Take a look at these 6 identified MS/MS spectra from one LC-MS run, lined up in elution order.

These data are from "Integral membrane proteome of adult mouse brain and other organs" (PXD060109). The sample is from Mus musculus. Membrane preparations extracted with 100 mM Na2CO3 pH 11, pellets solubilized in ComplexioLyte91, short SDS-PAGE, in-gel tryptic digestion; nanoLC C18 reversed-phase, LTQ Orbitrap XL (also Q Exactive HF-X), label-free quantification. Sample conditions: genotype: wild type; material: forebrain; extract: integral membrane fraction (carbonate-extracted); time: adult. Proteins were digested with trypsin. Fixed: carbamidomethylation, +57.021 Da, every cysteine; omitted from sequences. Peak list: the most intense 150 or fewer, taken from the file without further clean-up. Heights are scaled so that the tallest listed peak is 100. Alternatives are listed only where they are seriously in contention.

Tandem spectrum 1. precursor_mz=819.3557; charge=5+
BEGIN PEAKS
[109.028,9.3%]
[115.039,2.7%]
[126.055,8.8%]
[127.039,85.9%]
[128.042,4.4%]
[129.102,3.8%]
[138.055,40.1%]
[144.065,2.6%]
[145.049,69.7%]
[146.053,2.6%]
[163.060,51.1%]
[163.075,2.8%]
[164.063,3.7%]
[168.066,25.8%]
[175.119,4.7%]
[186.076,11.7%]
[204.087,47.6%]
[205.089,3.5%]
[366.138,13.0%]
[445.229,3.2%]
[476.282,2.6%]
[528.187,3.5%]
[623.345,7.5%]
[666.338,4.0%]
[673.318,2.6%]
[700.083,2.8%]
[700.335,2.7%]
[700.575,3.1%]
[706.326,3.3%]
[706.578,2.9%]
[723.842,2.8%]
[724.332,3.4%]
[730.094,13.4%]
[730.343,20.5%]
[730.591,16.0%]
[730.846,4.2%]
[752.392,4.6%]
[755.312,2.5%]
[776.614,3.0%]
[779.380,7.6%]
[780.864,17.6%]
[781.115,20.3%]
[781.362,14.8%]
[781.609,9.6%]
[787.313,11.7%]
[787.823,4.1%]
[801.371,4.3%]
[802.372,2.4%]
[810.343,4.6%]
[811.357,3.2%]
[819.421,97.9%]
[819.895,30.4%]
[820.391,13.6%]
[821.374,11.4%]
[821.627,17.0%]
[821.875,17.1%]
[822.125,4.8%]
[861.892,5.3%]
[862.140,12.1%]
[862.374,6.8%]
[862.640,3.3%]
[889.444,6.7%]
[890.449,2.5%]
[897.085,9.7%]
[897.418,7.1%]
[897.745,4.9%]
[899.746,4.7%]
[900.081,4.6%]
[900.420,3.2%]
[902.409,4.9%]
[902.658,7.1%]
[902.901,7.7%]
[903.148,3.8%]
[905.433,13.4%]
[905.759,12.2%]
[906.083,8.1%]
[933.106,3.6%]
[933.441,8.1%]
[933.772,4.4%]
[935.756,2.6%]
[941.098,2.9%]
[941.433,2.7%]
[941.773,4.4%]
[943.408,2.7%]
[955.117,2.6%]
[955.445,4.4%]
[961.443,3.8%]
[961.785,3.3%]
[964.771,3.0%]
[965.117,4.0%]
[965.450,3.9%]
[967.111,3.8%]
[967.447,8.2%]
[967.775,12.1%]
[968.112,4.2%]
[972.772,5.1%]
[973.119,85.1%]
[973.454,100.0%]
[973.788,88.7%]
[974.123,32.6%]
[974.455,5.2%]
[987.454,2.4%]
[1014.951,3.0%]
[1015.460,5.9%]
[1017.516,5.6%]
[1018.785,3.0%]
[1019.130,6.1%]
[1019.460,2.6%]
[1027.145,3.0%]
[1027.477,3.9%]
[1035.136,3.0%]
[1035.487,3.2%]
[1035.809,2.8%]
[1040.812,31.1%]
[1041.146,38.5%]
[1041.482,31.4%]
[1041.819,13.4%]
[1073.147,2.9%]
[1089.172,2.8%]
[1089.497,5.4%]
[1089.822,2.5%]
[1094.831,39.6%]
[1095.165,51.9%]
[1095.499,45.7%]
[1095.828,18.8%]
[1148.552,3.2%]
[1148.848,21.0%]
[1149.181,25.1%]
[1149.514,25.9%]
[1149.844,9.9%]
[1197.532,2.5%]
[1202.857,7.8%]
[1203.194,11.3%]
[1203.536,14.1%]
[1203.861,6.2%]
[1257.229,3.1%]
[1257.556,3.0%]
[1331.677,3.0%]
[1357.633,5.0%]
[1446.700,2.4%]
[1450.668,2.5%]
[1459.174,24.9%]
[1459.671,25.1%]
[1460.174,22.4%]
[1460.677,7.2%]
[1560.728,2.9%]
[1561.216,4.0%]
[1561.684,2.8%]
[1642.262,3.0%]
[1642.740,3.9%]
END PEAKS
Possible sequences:
1. LDCRHEN[Glycan:HexNAc2Hex6]NTKDNSIQHEFSLTR (0.90)
Annotation:
175.12  y1
476.28  y4
623.35  y5
752.39  y6
889.44  y7
445.23  y7++
1017.52  y8
1331.68  y11
666.34  y11++
1446.70  y12
723.84  y12++
811.36  b6
779.38  y13-NH3++
138.06  oxonium HexNAc fragment
144.07  oxonium HexNAc fragment
168.07  oxonium HexNAc-2H2O
186.08  oxonium HexNAc-H2O
204.09  oxonium HexNAc
366.14  oxonium HexHexNAc
528.19  oxonium Hex2HexNAc
730.09  Y1++++
780.86  Y2++++
821.37  Y3++++
861.89  Y4++++
902.41  Y5++++
905.43  Y0+++
973.12  Y1+++
1040.81  Y2+++
1094.83  Y3+++
1148.85  Y4+++
1202.86  Y5+++
1357.63  Y0++
1459.17  Y1++
1560.73  Y2++
205.09  oxonium HexNAc iso1
730.34  Y1++++ iso1
730.59  Y1++++ iso2
730.85  Y1++++ iso3
781.12  Y2++++ iso1
781.36  Y2++++ iso2
781.61  Y2++++ iso3
821.63  Y3++++ iso1
821.88  Y3++++ iso2
822.13  Y3++++ iso3
862.14  Y4++++ iso1
890.45  y7 iso1
902.66  Y5++++ iso1
902.90  Y5++++ iso2
903.15  Y5++++ iso3
973.45  Y1+++ iso1
973.79  Y1+++ iso2
974.12  Y1+++ iso3
1041.15  Y2+++ iso1
1041.48  Y2+++ iso2
1041.82  Y2+++ iso3
1095.17  Y3+++ iso1
1095.50  Y3+++ iso2
1095.83  Y3+++ iso3
1149.18  Y4+++ iso1
1149.51  Y4+++ iso2
1149.84  Y4+++ iso3
1203.19  Y5+++ iso1
1203.54  Y5+++ iso2
1203.86  Y5+++ iso3
1459.67  Y1++ iso1
1460.17  Y1++ iso2
1460.68  Y1++ iso3

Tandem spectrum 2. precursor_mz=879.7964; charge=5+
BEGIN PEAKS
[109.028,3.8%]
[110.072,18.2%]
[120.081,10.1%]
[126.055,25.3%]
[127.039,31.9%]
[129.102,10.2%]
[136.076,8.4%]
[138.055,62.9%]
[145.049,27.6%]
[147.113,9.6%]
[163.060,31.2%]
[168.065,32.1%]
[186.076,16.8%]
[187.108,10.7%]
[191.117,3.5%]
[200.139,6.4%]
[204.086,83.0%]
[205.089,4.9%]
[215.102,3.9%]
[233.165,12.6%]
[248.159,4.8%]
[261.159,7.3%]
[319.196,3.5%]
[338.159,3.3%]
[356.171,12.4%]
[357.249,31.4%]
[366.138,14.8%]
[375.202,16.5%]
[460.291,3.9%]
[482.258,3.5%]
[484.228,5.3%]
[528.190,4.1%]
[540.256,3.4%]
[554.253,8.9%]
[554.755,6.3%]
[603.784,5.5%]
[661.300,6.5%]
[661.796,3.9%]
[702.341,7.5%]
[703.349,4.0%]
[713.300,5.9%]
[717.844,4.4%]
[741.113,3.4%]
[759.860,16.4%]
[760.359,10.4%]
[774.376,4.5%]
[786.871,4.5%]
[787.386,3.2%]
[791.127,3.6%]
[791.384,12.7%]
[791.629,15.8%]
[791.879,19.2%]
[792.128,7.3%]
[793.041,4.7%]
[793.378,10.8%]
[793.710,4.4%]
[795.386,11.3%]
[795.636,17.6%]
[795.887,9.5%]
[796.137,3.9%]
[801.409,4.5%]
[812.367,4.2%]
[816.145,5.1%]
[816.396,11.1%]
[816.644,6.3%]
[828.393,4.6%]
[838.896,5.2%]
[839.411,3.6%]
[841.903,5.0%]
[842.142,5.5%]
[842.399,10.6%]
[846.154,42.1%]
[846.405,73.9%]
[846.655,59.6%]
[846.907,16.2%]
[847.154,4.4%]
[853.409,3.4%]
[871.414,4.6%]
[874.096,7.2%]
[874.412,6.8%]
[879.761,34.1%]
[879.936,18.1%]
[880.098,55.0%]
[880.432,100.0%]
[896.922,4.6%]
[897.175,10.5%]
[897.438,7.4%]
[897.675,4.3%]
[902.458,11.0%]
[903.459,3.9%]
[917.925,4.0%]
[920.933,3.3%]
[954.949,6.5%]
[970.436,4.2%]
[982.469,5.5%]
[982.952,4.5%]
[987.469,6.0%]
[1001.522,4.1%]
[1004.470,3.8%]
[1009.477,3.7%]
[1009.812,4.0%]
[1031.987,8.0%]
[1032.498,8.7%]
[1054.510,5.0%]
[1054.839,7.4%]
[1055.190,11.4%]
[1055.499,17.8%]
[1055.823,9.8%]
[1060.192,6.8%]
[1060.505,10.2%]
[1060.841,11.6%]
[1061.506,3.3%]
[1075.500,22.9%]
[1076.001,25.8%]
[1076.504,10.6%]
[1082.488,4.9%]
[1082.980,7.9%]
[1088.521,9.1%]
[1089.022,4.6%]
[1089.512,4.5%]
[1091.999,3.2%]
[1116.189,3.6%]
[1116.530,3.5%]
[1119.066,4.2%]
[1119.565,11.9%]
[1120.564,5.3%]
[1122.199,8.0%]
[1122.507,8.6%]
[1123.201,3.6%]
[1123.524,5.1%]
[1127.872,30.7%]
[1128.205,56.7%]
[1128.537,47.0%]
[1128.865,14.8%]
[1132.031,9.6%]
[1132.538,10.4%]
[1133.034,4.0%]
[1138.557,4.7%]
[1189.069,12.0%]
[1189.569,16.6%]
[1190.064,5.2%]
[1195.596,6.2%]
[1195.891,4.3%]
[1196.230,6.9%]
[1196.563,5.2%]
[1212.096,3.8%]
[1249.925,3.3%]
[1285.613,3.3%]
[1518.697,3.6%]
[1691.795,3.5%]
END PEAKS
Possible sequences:
1. AFHQNDVSAHVDILEYSHN[Glycan:HexNAc2Hex5]VTVGYYATK (0.90)
Annotation:
147.11  y1
248.16  y2
319.20  y3
482.26  y4
702.34  y6
801.41  y7
902.46  y8
1001.52  y9
816.40  y14++
987.47  y26+++
356.17  b3
484.23  b4
713.30  b6
812.37  b7
970.44  b9
554.25  b10++
603.78  b11++
661.30  b12++
717.84  b13++
774.38  b14++
838.90  b15++
793.38  b21+++
129.10  y1-H2O
954.95  b17-H2O++
191.12  a2
138.06  oxonium HexNAc fragment
168.07  oxonium HexNAc-2H2O
186.08  oxonium HexNAc-H2O
204.09  oxonium HexNAc
366.14  oxonium HexHexNAc
528.19  oxonium Hex2HexNAc
795.39  Y0++++
846.15  Y1++++
896.92  Y2++++
1060.19  Y0+++
1127.87  Y1+++
187.11  int VS
215.10  int DV
110.07  imm(H)
120.08  imm(F)
136.08  imm(Y)
205.09  oxonium HexNAc iso1
554.76  b10++ iso1
661.80  b12++ iso1
703.35  y6 iso1
793.71  b21+++ iso1
795.64  Y0++++ iso1
795.89  Y0++++ iso2
796.14  Y0++++ iso3
846.41  Y1++++ iso1
846.66  Y1++++ iso2
846.91  Y1++++ iso3
897.18  Y2++++ iso1
903.46  y8 iso1
1128.21  Y1+++ iso1
1128.54  Y1+++ iso2
1128.87  Y1+++ iso3

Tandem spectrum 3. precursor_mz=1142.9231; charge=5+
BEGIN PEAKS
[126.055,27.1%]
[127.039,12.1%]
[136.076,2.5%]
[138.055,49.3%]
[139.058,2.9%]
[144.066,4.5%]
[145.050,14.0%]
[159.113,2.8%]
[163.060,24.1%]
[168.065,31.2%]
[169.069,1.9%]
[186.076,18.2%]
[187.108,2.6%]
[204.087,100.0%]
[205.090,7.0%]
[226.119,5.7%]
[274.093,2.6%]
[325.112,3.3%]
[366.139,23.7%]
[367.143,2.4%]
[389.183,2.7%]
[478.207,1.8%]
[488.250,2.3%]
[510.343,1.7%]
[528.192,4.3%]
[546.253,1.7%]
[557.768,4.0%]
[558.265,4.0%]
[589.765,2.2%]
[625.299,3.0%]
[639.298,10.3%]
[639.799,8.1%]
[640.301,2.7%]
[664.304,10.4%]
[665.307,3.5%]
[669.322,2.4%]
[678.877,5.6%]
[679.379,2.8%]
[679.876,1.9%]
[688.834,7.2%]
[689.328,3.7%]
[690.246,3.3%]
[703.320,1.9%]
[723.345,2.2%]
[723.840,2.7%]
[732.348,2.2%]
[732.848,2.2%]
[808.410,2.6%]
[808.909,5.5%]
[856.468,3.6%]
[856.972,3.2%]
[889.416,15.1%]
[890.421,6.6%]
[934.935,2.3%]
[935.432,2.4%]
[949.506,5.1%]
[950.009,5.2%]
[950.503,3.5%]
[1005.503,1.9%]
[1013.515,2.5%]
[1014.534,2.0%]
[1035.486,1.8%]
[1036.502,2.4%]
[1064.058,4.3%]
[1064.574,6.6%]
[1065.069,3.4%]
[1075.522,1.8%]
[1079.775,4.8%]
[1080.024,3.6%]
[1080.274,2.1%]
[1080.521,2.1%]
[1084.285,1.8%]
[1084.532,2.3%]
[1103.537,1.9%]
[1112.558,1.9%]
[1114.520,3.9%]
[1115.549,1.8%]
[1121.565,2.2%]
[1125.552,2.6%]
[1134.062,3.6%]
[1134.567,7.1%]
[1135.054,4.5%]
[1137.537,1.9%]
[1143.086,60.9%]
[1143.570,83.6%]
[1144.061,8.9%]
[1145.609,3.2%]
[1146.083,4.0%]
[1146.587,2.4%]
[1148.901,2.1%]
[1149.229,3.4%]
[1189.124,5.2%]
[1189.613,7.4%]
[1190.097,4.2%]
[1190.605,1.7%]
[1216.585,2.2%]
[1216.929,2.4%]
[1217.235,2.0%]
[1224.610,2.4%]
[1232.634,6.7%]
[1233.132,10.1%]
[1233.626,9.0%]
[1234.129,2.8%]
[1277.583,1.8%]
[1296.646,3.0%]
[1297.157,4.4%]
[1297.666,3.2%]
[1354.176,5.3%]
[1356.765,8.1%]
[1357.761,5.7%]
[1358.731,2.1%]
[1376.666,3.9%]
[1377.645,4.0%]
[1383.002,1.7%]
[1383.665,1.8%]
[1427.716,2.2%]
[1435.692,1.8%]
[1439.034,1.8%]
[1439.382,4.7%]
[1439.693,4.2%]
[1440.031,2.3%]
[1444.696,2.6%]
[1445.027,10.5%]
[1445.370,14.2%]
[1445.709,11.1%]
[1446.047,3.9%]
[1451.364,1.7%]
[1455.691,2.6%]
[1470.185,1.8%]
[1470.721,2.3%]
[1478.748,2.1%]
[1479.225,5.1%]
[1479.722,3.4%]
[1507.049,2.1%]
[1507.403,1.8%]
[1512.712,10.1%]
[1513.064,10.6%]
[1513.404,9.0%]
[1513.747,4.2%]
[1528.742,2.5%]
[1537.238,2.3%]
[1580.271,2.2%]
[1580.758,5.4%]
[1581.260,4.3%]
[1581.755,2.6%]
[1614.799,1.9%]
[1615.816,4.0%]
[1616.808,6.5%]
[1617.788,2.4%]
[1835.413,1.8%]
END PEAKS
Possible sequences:
1. VSPDHQPQPQYVSYN[Glycan:HexNAc2Hex6]QSSYTQWNLQPDTKYEIHLIK (0.90)
Annotation:
1356.77  y11
678.88  y11++
856.47  y14++
949.51  y15++
1064.06  y17++
1145.61  y18++
1189.12  y19++
1232.63  y20++
1296.65  y21++
1478.75  y24++
187.11  b2
664.30  b6
889.42  b8
1114.52  b10
557.77  b10++
1277.58  b11
639.30  b11++
1376.67  b12
688.83  b12++
732.35  b13++
934.94  b16++
1470.19  y24-NH3++
723.35  b13-H2O++
723.84  b13-NH3++
159.11  a2
138.06  oxonium HexNAc fragment
144.07  oxonium HexNAc fragment
168.07  oxonium HexNAc-2H2O
186.08  oxonium HexNAc-H2O
204.09  oxonium HexNAc
366.14  oxonium HexHexNAc
528.19  oxonium Hex2HexNAc
1134.57  Y1++++
1444.70  Y0+++
226.12  int QP
389.18  int PQY
478.21  int PDHQ
488.25  int PQYV
703.32  int PDHQPQ
136.08  imm(Y)
139.06  oxonium HexNAc fragment iso1
169.07  oxonium HexNAc-2H2O iso1
205.09  oxonium HexNAc iso1
367.14  oxonium HexHexNAc iso1
558.27  b10++ iso1
639.80  b11++ iso1
640.30  b11++ iso2
665.31  b6 iso1
679.38  y11++ iso1
679.88  y11++ iso2
732.85  b13++ iso1
856.97  y14++ iso1
890.42  b8 iso1
935.43  b16++ iso1
950.01  y15++ iso1
950.50  y15++ iso2
1233.13  y20++ iso1
1233.63  y20++ iso2
1234.13  y20++ iso3
1297.16  y21++ iso1
1297.67  y21++ iso2
1357.76  y11 iso1
1445.03  Y0+++ iso1
1445.37  Y0+++ iso2
1445.71  Y0+++ iso3

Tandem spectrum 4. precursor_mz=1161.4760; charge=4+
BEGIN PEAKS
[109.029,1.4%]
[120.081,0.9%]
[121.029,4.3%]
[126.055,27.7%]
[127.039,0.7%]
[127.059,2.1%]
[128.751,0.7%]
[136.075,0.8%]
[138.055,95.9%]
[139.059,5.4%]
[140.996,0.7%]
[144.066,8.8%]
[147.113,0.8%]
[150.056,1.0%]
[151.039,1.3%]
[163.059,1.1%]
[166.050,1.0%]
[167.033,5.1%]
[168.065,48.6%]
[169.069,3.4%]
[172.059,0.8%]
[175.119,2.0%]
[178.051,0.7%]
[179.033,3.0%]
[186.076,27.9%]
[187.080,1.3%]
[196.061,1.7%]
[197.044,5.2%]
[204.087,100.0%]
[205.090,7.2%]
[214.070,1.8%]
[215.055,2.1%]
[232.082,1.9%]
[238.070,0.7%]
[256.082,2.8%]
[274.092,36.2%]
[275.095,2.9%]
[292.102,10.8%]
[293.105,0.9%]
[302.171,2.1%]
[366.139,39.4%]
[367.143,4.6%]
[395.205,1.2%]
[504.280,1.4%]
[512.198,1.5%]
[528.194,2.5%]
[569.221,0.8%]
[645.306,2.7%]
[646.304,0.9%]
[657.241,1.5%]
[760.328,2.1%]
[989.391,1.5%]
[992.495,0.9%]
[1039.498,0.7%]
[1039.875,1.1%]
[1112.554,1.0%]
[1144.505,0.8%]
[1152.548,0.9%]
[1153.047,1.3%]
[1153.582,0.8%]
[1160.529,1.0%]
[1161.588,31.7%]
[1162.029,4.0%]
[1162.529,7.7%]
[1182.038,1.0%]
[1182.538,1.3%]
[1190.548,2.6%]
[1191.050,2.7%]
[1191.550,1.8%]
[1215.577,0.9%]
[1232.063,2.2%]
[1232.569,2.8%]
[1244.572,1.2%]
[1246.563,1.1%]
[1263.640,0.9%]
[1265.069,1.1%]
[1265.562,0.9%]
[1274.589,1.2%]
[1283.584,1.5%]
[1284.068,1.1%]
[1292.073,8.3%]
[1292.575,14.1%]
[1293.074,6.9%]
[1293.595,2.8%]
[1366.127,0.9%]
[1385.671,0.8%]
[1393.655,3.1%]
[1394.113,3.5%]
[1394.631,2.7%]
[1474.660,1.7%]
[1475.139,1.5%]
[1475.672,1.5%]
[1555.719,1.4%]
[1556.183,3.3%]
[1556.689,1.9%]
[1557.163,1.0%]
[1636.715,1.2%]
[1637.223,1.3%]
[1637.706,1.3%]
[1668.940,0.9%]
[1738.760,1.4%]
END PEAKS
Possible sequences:
1. FKLDWLGN[Glycan:HexNAc5Hex5Fuc1NeuAc1]CSGLNDDSYGYR (0.90)
Annotation:
175.12  y1
395.21  y3
645.31  y5
760.33  y6
989.39  y8
504.28  b4
138.06  oxonium HexNAc fragment
144.07  oxonium HexNAc fragment
168.07  oxonium HexNAc-2H2O
186.08  oxonium HexNAc-H2O
204.09  oxonium HexNAc
274.09  oxonium NeuAc-H2O
292.10  oxonium NeuAc
366.14  oxonium HexHexNAc
512.20  oxonium HexHexNAcFuc
528.19  oxonium Hex2HexNAc
657.24  oxonium HexHexNAcNeuAc
1190.55  Y0++
1292.07  Y1++
1474.66  Y3++
1636.72  Y5++
139.06  oxonium HexNAc fragment iso1
169.07  oxonium HexNAc-2H2O iso1
187.08  oxonium HexNAc-H2O iso1
205.09  oxonium HexNAc iso1
275.10  oxonium NeuAc-H2O iso1
293.11  oxonium NeuAc iso1
367.14  oxonium HexHexNAc iso1
646.30  y5 iso1
1191.05  Y0++ iso1
1191.55  Y0++ iso2
1292.58  Y1++ iso1
1293.07  Y1++ iso2
1637.22  Y5++ iso1

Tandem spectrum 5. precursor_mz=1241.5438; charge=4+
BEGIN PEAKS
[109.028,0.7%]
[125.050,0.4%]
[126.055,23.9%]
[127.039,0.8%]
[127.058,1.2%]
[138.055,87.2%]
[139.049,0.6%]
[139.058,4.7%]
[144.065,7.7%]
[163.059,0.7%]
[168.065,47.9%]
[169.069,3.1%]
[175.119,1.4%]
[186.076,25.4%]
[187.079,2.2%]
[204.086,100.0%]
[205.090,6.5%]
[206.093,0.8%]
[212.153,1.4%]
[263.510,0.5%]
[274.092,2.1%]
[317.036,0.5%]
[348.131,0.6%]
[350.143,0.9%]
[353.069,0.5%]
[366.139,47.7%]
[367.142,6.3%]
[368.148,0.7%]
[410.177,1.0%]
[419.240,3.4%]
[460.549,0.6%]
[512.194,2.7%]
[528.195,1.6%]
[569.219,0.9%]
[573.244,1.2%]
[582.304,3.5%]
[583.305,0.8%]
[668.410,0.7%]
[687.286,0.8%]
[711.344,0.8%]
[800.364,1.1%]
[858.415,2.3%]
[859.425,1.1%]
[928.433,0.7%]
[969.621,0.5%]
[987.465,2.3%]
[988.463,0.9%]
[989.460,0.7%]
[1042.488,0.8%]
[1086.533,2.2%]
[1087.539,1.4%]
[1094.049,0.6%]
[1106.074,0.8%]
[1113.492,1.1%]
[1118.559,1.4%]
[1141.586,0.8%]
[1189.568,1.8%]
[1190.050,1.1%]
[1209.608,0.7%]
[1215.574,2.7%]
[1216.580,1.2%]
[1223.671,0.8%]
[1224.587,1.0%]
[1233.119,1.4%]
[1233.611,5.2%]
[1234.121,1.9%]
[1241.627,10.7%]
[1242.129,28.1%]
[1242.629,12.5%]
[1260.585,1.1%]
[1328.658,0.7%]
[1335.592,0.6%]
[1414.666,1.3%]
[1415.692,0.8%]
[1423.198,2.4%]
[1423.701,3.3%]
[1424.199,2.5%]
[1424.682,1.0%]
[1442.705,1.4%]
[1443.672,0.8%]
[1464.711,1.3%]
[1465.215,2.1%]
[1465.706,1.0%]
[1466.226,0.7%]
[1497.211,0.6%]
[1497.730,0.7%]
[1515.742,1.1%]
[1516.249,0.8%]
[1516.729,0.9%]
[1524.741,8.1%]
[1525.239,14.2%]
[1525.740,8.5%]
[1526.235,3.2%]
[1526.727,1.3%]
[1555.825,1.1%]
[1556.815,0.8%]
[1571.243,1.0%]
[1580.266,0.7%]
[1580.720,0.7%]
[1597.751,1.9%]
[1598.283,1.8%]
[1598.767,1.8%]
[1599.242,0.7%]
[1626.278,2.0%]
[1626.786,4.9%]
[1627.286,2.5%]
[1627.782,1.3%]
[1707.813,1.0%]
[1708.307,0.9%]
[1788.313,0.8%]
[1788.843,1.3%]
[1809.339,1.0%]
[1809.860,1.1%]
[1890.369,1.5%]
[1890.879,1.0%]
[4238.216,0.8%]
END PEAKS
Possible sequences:
1. LSVECANKTESALNIEVEFEYPFR plus an N-glycan near 2118 Da; its composition is open (0.90)
Annotation:
175.12  y1
419.24  y3
582.30  y4
858.42  y6
987.47  y7
1086.53  y8
1215.57  y9
1442.71  y11
1626.79  y13
138.06  oxonium HexNAc fragment
144.07  oxonium HexNAc fragment
168.07  oxonium HexNAc-2H2O
186.08  oxonium HexNAc-H2O
204.09  oxonium HexNAc
366.14  oxonium HexHexNAc
512.19  oxonium HexHexNAcFuc
528.20  oxonium Hex2HexNAc
1423.20  Y0++
1524.74  Y1++
1597.75  Y1+Fuc++
1626.28  Y2++
139.06  oxonium HexNAc fragment iso1
169.07  oxonium HexNAc-2H2O iso1
187.08  oxonium HexNAc-H2O iso1
205.09  oxonium HexNAc iso1
206.09  oxonium HexNAc iso2
367.14  oxonium HexHexNAc iso1
368.15  oxonium HexHexNAc iso2
583.31  y4 iso1
859.43  y6 iso1
988.46  y7 iso1
989.46  y7 iso2
1087.54  y8 iso1
1216.58  y9 iso1
1423.70  Y0++ iso1
1424.20  Y0++ iso2
1525.24  Y1++ iso1
1525.74  Y1++ iso2
1526.24  Y1++ iso3
1627.78  y13 iso1

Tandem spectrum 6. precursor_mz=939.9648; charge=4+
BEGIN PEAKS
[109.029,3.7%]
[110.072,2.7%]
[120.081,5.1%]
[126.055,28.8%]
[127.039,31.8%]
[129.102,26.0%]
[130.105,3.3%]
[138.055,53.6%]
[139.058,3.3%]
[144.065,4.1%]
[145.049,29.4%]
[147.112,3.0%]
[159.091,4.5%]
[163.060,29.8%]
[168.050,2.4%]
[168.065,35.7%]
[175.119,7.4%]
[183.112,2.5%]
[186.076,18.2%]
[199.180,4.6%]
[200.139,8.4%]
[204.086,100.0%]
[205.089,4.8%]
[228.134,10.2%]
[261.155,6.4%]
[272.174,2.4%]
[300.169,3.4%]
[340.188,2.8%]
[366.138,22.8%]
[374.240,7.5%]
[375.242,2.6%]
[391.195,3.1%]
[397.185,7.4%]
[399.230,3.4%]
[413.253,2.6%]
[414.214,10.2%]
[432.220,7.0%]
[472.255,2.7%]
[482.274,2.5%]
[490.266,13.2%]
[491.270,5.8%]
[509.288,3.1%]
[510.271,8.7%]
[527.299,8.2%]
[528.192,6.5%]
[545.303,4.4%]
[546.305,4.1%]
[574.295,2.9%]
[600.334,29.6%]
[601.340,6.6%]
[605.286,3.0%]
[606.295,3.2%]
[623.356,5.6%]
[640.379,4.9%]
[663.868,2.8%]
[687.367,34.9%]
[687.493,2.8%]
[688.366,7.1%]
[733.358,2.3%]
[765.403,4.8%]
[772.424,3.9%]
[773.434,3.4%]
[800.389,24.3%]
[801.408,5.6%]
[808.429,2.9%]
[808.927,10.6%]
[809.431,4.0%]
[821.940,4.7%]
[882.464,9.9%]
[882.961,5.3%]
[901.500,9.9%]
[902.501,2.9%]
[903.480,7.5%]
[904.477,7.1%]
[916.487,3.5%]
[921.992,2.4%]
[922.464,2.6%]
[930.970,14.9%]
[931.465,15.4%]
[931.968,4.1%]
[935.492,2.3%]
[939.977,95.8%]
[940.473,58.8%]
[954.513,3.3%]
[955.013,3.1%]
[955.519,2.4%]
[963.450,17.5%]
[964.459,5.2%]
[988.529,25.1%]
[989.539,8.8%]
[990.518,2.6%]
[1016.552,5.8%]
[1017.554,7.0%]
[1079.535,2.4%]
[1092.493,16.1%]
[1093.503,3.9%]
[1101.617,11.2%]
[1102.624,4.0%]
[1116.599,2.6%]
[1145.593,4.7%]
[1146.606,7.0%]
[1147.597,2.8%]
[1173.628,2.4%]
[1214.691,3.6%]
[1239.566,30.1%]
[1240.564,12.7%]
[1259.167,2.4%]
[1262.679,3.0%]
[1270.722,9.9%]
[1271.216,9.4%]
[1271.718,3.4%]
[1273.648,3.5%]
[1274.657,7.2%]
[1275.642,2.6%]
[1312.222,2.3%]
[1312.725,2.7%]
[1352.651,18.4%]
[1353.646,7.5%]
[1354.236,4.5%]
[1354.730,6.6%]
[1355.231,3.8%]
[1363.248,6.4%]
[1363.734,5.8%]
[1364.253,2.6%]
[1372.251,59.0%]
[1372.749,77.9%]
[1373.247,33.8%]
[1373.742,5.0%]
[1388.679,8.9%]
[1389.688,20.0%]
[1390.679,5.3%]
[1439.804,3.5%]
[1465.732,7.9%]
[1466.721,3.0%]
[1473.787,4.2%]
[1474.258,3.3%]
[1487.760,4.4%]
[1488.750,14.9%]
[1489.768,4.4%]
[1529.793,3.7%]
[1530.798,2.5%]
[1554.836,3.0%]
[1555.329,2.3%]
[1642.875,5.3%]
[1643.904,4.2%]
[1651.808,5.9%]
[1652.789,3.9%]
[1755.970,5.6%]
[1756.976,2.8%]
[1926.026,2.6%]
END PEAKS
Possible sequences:
1. LLGDLGLRN[Glycan:HexNAc2Hex5]CTLLLSTLSPELGGK (0.90)
Annotation:
147.11  y1
261.16  y3
374.24  y4
600.33  y6
687.37  y7
901.50  y9
988.53  y10
1101.62  y11
1214.69  y12
399.23  b4
663.87  b12++
1439.80  b13
129.10  y1-H2O
199.18  a2
138.06  oxonium HexNAc fragment
144.07  oxonium HexNAc fragment
168.07  oxonium HexNAc-2H2O
186.08  oxonium HexNAc-H2O
204.09  oxonium HexNAc
366.14  oxonium HexHexNAc
528.19  oxonium Hex2HexNAc
1270.72  Y0++
1372.25  Y1++
1473.79  Y2++
1554.84  Y3++
228.13  int LGG
340.19  int PEL
130.11  y1-H2O iso1
139.06  oxonium HexNAc fragment iso1
205.09  oxonium HexNAc iso1
375.24  y4 iso1
601.34  y6 iso1
688.37  y7 iso1
902.50  y9 iso1
989.54  y10 iso1
1102.62  y11 iso1
1271.22  Y0++ iso1
1271.72  Y0++ iso2
1372.75  Y1++ iso1
1373.25  Y1++ iso2
1373.74  Y1++ iso3
1555.33  Y3++ iso1